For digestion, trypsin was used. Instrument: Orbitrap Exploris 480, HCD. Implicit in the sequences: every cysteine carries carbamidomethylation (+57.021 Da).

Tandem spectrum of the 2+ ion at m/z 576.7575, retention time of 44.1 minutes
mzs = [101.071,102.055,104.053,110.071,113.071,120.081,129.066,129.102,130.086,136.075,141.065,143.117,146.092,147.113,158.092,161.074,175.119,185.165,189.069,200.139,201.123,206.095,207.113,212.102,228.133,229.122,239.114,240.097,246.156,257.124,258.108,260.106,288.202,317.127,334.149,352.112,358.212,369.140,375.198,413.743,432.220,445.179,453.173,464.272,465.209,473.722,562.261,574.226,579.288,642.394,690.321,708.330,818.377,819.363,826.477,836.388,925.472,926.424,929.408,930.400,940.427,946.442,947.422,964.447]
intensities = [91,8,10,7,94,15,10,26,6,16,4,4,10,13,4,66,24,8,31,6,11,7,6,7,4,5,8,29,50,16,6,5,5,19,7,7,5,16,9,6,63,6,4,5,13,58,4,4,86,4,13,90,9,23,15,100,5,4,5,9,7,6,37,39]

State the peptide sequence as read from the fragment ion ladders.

Precursor m/z 576.7575 at 2+ works out to 1151.500 Da neutral mass.

y ions read from the C-terminal end; the starting point is water plus a proton (19.018):
y1 175.119: +156.101 = R
y2 246.156: +71.037 = A
y3 375.198: +129.042 = E
y4 432.220: +57.022 = G
y5 579.288: +147.068 = F
y6 708.330: +129.042 = E
y7 836.388: +128.058 = Q
y8 964.447: +128.059 = Q
Last y -> MH+ (whole peptide): 188.06 = perhaps G + M, or S + T (order unknown)

For the b series, read from the N-terminus and start from a proton (1.007):
b2 189.069: +188.062 = perhaps G + M, or S + T (order unknown)
b3 317.127: +128.058 = Q
b5 574.226: +257.099 = perhaps A + W, or C(+57.02) + P, or E + Q (order unknown)

These steps get as far as <188.062>QQEFGEAR, leaving the gaps open.

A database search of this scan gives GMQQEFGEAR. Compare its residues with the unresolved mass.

The gap of 188.062 is GM, calculated 188.062.
Its calculated mass is 1151.503 Da, and the precursor gives 1151.500.

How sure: 99%
Peak labels:
immonium Q: 101.071
immonium E: 102.055
immonium M: 104.053
immonium F: 120.081
y1-NH3: 158.092
a2: 161.074
y1: 175.119
b2: 189.069
int(QE-H2O): 240.097
y2: 246.156
int(QQ): 257.124
int(QE): 258.108
int(MQ): 260.106
b3: 317.127
y3: 375.198
y4: 432.220
y8-H2O^2+: 473.722
y5-NH3: 562.261
b5: 574.226
y5: 579.288
y6-H2O: 690.321
y6: 708.330
y7-H2O: 818.377
y7-NH3: 819.363
y7: 836.388
y8-H2O: 946.442
y8-NH3: 947.422
y8: 964.447